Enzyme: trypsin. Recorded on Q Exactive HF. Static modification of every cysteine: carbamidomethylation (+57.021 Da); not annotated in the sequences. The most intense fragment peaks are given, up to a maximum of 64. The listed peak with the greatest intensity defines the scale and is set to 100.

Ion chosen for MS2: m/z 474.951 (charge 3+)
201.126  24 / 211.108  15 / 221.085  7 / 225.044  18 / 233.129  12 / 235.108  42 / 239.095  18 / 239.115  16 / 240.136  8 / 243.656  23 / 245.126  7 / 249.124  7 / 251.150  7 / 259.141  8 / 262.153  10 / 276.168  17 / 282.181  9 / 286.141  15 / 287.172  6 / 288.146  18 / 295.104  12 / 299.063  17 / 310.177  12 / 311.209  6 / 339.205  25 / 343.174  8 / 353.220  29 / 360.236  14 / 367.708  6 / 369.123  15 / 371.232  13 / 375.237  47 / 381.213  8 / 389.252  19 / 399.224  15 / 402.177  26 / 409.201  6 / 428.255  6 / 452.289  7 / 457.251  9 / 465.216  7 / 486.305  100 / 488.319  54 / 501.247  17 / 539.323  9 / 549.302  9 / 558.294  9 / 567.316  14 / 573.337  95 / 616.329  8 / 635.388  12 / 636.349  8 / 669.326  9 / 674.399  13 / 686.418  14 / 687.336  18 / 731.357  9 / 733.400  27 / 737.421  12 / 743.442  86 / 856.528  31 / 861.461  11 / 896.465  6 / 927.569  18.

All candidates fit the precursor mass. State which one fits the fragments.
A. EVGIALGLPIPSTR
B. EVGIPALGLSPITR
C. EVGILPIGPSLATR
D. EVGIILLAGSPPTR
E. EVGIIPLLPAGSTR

B, sequence EVGIPALGLSPITR. Matching the b and y ions to the spectrum gives 5 for A, 14 for B, 3 for C, 3 for D and 3 for E.

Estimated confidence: 99%
Peak assignments: y2 at 276.17, y3 at 389.25, y4 at 486.31, y4++ at 243.66, y5 at 573.34, y5++ at 287.17, y6 at 686.42, y7 at 743.44, y8 at 856.53, y9 at 927.57, b3 at 286.14, b4 at 399.22, b6 at 567.32, b8 at 737.42, y2-NH3 at 259.14, b2-H2O at 211.11, b4-H2O at 381.21, b6-H2O at 549.30, a2 at 201.13, a4 at 371.23, a6 at 539.32, IPA internal at 282.18, GIPA internal at 339.21, PALGL internal at 452.29